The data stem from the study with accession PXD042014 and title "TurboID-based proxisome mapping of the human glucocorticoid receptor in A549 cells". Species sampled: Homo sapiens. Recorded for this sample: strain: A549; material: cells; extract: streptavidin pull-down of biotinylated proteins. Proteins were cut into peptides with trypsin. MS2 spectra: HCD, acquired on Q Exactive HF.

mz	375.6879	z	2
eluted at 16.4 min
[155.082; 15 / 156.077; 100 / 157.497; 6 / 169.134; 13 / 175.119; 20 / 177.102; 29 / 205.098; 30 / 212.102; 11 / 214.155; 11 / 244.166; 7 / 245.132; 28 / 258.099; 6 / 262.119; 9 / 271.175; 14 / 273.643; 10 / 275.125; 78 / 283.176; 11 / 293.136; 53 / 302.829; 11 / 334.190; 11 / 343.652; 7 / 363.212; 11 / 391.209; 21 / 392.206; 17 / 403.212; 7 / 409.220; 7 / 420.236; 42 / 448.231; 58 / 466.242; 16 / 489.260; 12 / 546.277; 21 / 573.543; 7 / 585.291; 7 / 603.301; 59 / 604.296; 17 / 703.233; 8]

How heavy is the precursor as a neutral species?
Using (m/z − 1.00728) × 2, the mass is 749.361 Da.

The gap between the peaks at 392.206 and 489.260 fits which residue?
They sit 97.054 apart, and that matches proline (P) (residue mass 97.053).

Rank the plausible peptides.
1) FGGPVHH | 99%

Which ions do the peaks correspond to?
155.08 int(GP), 156.08 y1, 177.10 a2, 205.10 b2, 212.10 int(GGP), 245.13 y4^2+, 262.12 b3, 273.64 y5^2+, 275.13 y2-H2O, 293.14 y2, 334.19 int(PVH), 391.21 int(GPVH), 392.21 y3, 489.26 y4, 546.28 y5, 603.30 y6

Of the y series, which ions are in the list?
y1, y2, y3, y4, y5 and y6.

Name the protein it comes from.
ELAV-like protein 1 (ELAVL1, Q15717), residues 207 to 213.

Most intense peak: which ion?
The peak at m/z 156.077 is the ion y1, which here means the last residue (H), charge 1+.